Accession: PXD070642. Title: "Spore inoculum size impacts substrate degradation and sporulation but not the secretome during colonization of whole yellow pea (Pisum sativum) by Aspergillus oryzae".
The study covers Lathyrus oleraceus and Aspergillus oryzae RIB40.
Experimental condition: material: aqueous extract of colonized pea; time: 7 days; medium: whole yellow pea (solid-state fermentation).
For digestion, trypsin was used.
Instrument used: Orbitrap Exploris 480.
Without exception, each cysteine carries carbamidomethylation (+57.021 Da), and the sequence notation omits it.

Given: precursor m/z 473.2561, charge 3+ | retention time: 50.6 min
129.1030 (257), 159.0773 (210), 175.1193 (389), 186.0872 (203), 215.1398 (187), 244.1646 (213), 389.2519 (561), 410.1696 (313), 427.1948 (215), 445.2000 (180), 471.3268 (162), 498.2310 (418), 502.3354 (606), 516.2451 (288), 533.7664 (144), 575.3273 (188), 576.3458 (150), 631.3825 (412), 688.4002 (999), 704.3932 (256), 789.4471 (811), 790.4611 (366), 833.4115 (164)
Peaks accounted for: internal TG 159.08 | y1 175.12 | internal IT 215.14 | y3 389.25 | b4-H2O 427.19 | b4 445.20 | b5-H2O 498.23 | y4 502.34 | b5 516.25 | y5 631.38 | y6 688.40 | y7 789.45
Top candidate: QTNTAITGELTLR, very likely
Modified residues: none; Molecular formula: C59H104N18O22; Theoretical neutral mass: 1416.7573 Da; Matched intensity: 69%; Protein: DNA, SC005 (AO090005000254, Q2USX2); Location: 47-59; Organism: Aspergillus oryzae; Measured neutral mass: 1416.746 Da; Residues the ladder does not order: Q1-T4, T11-L12